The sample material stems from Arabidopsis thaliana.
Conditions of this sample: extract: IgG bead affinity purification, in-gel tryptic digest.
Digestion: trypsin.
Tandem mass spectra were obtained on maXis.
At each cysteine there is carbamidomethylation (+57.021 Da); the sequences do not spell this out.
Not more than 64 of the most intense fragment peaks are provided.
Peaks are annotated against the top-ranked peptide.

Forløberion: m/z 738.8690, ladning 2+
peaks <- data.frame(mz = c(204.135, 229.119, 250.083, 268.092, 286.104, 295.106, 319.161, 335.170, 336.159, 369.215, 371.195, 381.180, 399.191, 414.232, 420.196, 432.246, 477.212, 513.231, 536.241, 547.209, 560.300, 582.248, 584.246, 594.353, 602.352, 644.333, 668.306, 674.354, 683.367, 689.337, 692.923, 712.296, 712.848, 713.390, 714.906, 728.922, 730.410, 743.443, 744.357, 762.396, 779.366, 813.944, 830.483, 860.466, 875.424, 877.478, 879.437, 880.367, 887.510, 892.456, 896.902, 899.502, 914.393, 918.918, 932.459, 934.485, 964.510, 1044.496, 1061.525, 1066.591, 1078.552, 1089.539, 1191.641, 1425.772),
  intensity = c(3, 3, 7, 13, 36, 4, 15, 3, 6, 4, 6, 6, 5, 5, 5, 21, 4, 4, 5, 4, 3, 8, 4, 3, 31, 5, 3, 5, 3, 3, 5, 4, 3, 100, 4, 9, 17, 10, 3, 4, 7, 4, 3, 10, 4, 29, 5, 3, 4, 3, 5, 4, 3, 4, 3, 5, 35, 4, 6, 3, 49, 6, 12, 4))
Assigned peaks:
y7-NH3 713.39
y10 1078.55
b2 286.10
y9 964.51
y6 602.35
y8 877.48
y4 432.25
y7 730.41
y3 319.16
b2-H2O 268.09
y11 1191.64
b5-H2O 582.25
a3 371.20
y10-NH3 1061.53
b3-H2O 381.18
b3 399.19
y4-H2O 414.23
y12-H2O++ 644.33
b4 513.23
internal NSFQ 477.21
b8-H2O 914.39
y2 204.14
internal LD 229.12
Sequence: [+42.0106]-ENINSFQGLLDGK
Estimated probability: 85%
Chemical formula: C64H101N17O23 | Error: -1.5 ppm | Intensity explained: 69% | Bond coverage: 9 of 12 | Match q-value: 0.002 | Residues whose order the peaks leave open: E1-N2, G8-L9, G12-K13